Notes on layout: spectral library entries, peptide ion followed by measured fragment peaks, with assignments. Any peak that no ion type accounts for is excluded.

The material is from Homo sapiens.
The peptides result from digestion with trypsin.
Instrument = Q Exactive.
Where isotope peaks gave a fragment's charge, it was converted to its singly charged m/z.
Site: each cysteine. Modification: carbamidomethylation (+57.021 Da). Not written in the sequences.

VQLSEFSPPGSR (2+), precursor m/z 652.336
101.0713 | 6 = imm. Q
102.0553 | 6 = imm. E
120.0810 | 6 = imm. F
175.1186 | 14 = y_1
183.1131 | 3 = int. LS-H2O
200.1390 | 6 = a_2
201.1245 | 4 = int. LS
211.1065 | 20 = b_2-NH3
228.1340 | 100 = b_2
245.1281 | 3 = y_2-NH3
341.2190 | 5 = b_3
428.2483 | 3 = b_4
496.2518 | 5 = y_5-NH3
513.2753 | 37 = y_5
593.8008 | 5 = y_11-H2O^2
600.3088 | 20 = y_6
747.3792 | 26 = y_7
876.4173 | 14 = y_8
963.4515 | 52 = y_9
1076.5370 | 62 = y_10
Match probability: 99%

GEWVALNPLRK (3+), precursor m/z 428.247
102.0553 | 32 = imm. E
129.1022 | 27 = y_1-H2O
130.0862 | 4 = y_1-NH3
147.1124 | 12 = y_1
159.0762 | 58 = a_2
159.0914 | 100 = imm. W
187.0708 | 23 = b_2
257.1784 | 12 = y_4^2
314.2003 | 3 = y_5^2
357.1930 | 4 = int. WVA
370.7424 | 3 = y_6^2
373.1487 | 2 = b_3
496.3188 | 3 = y_4-NH3
513.3489 | 51 = y_4
610.3721 | 3 = y_5-NH3
627.3933 | 24 = y_5
740.4760 | 16 = y_6
811.5130 | 55 = y_7
910.5798 | 17 = y_8
Match probability: 99%

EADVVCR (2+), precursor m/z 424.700
72.0813 | 100 = imm. V
84.0447 | 15 = imm. E-H2O
88.0396 | 18 = imm. D
102.0551 | 21 = a_1
112.0869 | 2 = imm. R-NH3
133.0431 | 3 = imm. C(cam)
158.0920 | 3 = y_1-NH3
159.0760 | 3 = int. AD-CO
173.0917 | 27 = a_2
175.1186 | 23 = y_1
183.0760 | 24 = b_2-H2O
187.0710 | 4 = int. AD
187.1074 | 26 = int. DV-CO
201.0862 | 4 = b_2
215.1015 | 5 = int. DV
260.1058 | 3 = int. VC
267.1469 | 1 = y_4^2
298.1027 | 15 = b_3-H2O
316.1142 | 4 = b_3
318.1223 | 10 = y_2-NH3
335.1488 | 40 = y_2
397.1717 | 3 = b_4-H2O
417.1905 | 4 = y_3-NH3
434.2173 | 75 = y_3
533.2856 | 19 = y_4
648.3107 | 24 = y_5
719.3486 | 4 = y_6
Match probability: 99%